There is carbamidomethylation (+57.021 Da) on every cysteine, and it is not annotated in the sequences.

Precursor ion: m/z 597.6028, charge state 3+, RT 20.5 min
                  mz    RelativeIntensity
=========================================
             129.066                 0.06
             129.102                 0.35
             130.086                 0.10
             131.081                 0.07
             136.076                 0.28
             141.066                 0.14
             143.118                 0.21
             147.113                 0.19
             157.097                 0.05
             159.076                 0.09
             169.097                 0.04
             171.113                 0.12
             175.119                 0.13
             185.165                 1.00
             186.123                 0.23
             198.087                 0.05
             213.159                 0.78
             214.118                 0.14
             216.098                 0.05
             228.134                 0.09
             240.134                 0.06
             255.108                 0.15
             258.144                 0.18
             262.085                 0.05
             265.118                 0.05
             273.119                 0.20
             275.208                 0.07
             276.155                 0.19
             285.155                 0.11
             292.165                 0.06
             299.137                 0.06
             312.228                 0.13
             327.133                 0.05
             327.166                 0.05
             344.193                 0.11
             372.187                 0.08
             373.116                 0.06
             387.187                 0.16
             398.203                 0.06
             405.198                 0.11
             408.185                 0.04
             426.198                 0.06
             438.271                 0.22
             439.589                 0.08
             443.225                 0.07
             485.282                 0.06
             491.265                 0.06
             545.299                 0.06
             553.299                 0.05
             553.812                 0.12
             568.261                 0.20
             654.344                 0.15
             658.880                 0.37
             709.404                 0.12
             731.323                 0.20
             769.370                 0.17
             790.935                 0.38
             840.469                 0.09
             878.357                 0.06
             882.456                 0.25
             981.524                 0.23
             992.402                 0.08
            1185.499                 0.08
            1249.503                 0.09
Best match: GTNVAVGAENM(ox)YYEEK [firm, 99%]
Modified residues: oxidation on M11 | Chemical formula: C76H115N19O29S | Monoisotopic mass: 1789.7829 Da | Precursor mass error: +2.1 ppm | Taxon: Roseburia intestinalis | Observed mass: 1789.787 Da | Order taken from the database: G1-T2, G7-E9
Assigned peaks: 129.102 = y(1)-H2O, 130.086 = y(1)-NH3, 131.081 = a(2), 136.076 = imm Y, 141.066 = b(2)-H2O, 147.113 = y(1), 159.076 = b(2), 228.134 = int(AVG), 255.108 = b(3)-H2O, 258.144 = y(2)-H2O, 273.119 = b(3), 276.155 = y(2), 285.155 = int(NVA), 344.193 = a(4), 372.187 = b(4), 387.187 = y(3)-H2O, 405.198 = y(3), 426.198 = b(5)-NH3, 443.225 = b(5), 568.261 = y(4), 731.323 = y(5), 878.357 = y(6), 992.402 = y(7), 1185.499 = y(10)-CH4SO, 1249.503 = y(10)

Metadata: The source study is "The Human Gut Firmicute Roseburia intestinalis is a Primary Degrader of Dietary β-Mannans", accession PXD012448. The biological material was derived from Roseburia intestinalis L1-82. Mid-exponential cultures; bead-beating lysis, TCA precipitation, SDS-PAGE cut into five slices, in-gel tryptic digestion, C18 ZipTip desalting; nanoLC-MS/MS on Q Exactive; MaxQuant label-free quantification. Recorded for this sample: strain: L1-82; genome: PRJNA30005; medium: YCFA with 0.5% glucose; time: mid-exponential phase. Proteins were cut into peptides with trypsin. The fragmentation method was HCD, and the measurements were made on Q Exactive.